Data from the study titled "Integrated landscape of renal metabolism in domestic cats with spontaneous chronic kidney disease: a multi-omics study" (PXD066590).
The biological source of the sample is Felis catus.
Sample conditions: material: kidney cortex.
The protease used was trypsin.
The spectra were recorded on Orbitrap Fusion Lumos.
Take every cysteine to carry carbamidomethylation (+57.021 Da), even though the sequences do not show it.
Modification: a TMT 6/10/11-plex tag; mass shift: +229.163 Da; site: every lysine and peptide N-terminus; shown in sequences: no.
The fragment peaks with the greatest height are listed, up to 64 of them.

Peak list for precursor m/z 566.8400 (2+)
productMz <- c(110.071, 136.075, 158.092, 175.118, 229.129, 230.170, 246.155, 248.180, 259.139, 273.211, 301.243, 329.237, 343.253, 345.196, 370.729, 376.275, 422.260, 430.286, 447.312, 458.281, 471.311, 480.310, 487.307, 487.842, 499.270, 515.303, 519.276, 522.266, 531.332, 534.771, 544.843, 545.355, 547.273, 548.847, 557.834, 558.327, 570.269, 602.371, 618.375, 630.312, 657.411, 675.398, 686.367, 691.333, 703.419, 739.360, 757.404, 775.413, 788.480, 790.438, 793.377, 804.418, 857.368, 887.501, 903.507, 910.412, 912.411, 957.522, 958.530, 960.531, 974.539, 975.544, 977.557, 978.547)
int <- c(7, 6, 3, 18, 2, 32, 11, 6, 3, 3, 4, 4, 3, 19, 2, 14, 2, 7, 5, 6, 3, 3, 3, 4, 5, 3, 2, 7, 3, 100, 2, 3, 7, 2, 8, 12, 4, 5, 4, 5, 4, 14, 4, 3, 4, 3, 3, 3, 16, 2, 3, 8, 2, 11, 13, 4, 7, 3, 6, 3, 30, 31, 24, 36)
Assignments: 376.275 y1, 447.312 y2, 618.375 y4, 675.398 y5, 788.480 y6, 345.196 b1, 458.281 b2, 515.303 b3, 686.367 b5, 757.404 b6, 430.286 a2, 487.307 a3, 557.834 precursor-H2O++, 558.327 precursor-NH3++, 230.170 tag ion
Leading candidate: DLGGNAK 0.95
Modifications: only the fixed ones
Elemental formula: C43[13C]8H87N11[15N]2O15
Calculated mass: 1131.6654 Da
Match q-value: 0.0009
Protein: Isocitrate dehydrogenase [NAD] subunit, mitochondrial (IDH3A, A0ABI7Z6N7)
Observed mass: 1131.665 Da
Order taken from the database: G4-N5